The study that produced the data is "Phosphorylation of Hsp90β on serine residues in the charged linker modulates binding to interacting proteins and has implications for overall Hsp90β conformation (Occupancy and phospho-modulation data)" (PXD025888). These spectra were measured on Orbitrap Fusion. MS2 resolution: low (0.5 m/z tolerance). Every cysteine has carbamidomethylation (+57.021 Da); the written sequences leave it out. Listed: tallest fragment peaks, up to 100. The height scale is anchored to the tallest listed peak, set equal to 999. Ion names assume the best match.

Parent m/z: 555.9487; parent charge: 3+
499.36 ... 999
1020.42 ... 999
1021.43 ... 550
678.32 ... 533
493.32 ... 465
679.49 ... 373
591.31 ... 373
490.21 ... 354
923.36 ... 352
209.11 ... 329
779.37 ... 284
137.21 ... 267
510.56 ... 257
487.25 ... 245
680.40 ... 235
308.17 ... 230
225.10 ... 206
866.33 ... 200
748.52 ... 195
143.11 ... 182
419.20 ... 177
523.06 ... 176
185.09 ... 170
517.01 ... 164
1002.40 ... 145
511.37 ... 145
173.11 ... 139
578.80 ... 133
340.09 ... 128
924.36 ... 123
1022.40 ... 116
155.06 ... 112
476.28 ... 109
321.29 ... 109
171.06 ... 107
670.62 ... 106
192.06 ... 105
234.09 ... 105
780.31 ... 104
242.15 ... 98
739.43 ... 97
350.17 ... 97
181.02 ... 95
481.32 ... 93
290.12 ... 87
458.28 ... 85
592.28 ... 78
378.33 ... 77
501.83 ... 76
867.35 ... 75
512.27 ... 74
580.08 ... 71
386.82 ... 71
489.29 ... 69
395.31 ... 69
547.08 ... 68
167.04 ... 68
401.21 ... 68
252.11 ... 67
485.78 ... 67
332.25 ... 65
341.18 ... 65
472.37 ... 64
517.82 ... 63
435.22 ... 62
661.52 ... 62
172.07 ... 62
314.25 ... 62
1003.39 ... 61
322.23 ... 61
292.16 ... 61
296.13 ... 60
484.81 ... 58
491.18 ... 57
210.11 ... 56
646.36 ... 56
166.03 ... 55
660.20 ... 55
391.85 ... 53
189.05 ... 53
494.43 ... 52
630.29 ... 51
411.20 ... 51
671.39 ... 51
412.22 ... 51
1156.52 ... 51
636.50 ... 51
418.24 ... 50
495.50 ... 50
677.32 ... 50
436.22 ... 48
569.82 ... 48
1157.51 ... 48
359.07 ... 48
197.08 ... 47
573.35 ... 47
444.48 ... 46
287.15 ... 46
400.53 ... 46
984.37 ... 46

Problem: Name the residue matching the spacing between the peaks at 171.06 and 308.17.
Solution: A residue mass of 137.06, that of histidine (H), matches the observed gap of 137.11.

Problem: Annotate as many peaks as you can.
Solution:
ion	m/z
a_2	143.11
b_3++	155.06
b_2	171.06
y_1	185.09
b_3-H2O	290.12
b_3	308.17
y_2	332.25
b_4	395.31
y_3	419.20
y_4	490.21
y_4 M+1	491.18
y_14+++	499.36
y_10++	510.56
y_15+++	523.06
y_5-H2O	573.35
y_11++	578.80
y_5	591.31
y_5 M+1	592.28
b_6	646.36
y_6	678.32
y_14-H2O++	739.43
y_14++	748.52
y_7	779.37
y_7 M+1	780.31
y_8	866.33
y_8 M+1	867.35
y_9	923.36
y_9 M+1	924.36
y_10	1020.42
y_10 M+1	1021.43
y_11	1156.52

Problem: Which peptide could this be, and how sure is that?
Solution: VAHSDK(+8)PGSTSTASFR(+10) (99%)

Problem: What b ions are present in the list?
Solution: b2, b3, b4 and b6.

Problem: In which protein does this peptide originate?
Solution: Vesicle-associated membrane protein-associated protein A (VAPA, Q9P0L0), residues 206 to 221.

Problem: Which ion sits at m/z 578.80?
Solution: The identity of the m/z 578.80 peak is y_11++: the last 11 residues (KPGSTSTASFR), charge 2+.

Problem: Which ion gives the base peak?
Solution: m/z 499.36 is assigned as y_14+++, that is, the last 14 residues (HSDKPGSTSTASFR), charge 3+.